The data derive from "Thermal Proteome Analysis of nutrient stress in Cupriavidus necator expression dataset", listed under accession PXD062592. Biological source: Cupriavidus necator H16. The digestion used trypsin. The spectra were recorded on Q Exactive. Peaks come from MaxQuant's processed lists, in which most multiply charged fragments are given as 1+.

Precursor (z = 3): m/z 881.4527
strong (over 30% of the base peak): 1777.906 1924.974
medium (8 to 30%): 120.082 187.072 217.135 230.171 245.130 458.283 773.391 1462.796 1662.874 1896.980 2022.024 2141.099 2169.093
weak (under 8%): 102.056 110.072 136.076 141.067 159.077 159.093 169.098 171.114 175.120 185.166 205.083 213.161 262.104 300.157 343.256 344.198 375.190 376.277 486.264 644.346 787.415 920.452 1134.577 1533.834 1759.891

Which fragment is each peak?
205.083 (y2), 262.104 (y3), 375.190 (y4), 343.256 (b1), 458.283 (b2), 644.346 (b4), 773.391 (b5), 920.452 (b6), 1462.796 (b10), 1533.834 (b11), 1662.874 (b12), 1777.906 (b13), 1924.974 (b14), 2022.024 (b15), 2169.093 (b16), 1134.577 (b17^2+), 187.072 (y2-18), 1759.891 (b13-18), 1896.980 (a14), 2141.099 (a16), 171.114 (internal LG), 185.166 (internal VL-28), 213.161 (internal VL), 217.135 (internal FP-28), 245.130 (internal FP), 300.157 (internal LGE), 344.198 (internal PFV), 102.056 (immonium E), 120.082 (immonium F), 230.171 (tag ion)

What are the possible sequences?
(tmt)-IDGEEFAGGK(tmt)AEDFPFVLGEG [almost certain, 99%]

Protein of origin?
Trigger factor (tig, Q0KBK5), residues 184 to 204.